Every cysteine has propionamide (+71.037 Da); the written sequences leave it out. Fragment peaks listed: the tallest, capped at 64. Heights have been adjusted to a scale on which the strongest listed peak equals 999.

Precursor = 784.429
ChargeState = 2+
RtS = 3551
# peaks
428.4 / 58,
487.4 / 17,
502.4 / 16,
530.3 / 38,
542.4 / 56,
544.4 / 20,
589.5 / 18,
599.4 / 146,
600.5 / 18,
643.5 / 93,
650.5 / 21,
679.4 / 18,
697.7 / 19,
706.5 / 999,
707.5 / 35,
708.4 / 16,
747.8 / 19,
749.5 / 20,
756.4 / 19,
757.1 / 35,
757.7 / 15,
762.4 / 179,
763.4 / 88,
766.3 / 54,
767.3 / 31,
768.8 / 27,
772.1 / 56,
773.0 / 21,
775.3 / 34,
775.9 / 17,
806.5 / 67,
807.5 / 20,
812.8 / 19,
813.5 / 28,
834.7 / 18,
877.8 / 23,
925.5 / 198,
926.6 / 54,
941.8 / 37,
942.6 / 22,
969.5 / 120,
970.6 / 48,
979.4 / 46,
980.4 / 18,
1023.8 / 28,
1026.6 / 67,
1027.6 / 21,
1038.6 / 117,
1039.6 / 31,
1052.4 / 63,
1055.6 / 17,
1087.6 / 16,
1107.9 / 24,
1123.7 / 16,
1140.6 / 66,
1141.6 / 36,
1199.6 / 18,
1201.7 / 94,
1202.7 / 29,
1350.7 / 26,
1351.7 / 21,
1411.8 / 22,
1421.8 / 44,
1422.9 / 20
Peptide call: GVPIYLYYGNPIAK (0.99)
PTMs: none
Chemical formula: C77H114N16O19
Calculated monoisotopic mass: 1566.8446 Da
Explained intensity: 75%
Backbone bonds with an ion: 10 of 13
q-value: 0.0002
Neutral mass: 1566.843 Da
Order not shown by the fragments: G1-V2, P3-I4, P11-I12
Ions assigned: 428.4 is y4 | 530.3 is b5 | 542.4 is y5 | 599.4 is y6 | 600.5 is y6 M+1 | 643.5 is b6 | 706.5 is y12++ | 762.4 is y7 | 763.4 is y7 M+1 | 806.5 is b7 | 807.5 is b7 M+1 | 925.5 is y8 | 926.6 is y8 M+1 | 969.5 is b8 | 970.6 is b8 M+1 | 1026.6 is b9 | 1027.6 is b9 M+1 | 1038.6 is y9 | 1039.6 is y9 M+1 | 1140.6 is b10 | 1141.6 is b10 M+1 | 1201.7 is y10 | 1202.7 is y10 M+1 | 1350.7 is b12 | 1351.7 is b12 M+1 | 1411.8 is y12 | 1421.8 is b13 | 1422.9 is b13 M+1

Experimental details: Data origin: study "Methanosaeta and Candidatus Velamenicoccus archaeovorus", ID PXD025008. The sample: run type: fraction series; organism: Methanosaeta and Candidatus Velamenicoccus archaeovorus (enrichment culture); material: cells; medium: methanogenic medium with limonene as carbon source; extract: 10 000 S pellet (10kS cells); fraction: gel slice 02. Protease for the digest: trypsin. Precursors were fragmented using CID; instrument: LTQ Orbitrap Velos. Fragment m/z values are accurate only to about 0.5.